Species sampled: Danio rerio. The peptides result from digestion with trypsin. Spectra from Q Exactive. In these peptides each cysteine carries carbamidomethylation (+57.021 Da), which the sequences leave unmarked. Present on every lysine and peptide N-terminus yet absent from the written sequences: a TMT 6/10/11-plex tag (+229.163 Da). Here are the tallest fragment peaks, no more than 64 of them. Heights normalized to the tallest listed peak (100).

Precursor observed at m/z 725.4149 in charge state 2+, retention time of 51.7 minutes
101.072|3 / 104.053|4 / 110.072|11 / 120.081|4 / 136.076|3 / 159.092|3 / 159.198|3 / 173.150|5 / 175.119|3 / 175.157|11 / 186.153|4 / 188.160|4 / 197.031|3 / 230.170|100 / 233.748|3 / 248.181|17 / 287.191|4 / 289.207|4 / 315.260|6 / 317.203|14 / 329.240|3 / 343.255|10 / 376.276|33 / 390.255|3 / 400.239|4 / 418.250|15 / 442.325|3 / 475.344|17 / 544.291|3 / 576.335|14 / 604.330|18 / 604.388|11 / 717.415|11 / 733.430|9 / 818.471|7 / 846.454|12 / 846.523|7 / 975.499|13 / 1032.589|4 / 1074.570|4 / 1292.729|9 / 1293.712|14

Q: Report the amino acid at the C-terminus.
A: K, that is, lysine.

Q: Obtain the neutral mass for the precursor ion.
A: First m/z − 1.00728, then × 2: 1448.815 Da.

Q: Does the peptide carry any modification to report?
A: No modification to report.

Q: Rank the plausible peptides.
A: STWLEEVK
Estimated probability: 99%

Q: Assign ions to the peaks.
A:
mz,ion
230.170,whole tag
376.276,y1
604.330,b3
475.344,y2
418.250,b2
576.335,a3
317.203,b1
975.499,b6
846.454,b5
604.388,y3
717.415,b4
733.430,y4
846.523,y5
289.207,a1
1074.570,b7
1032.589,y6
400.239,b2-18
390.255,a2
159.092,imm. W

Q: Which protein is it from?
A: Aspartate aminotransferase (got2b, Q7ZWF5), residues 336 to 343.

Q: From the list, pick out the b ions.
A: b1, b2, b3, b4, b5, b6 and b7.

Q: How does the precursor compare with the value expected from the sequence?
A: The error is -8.8 ppm, given a calculated m/z of 725.4213.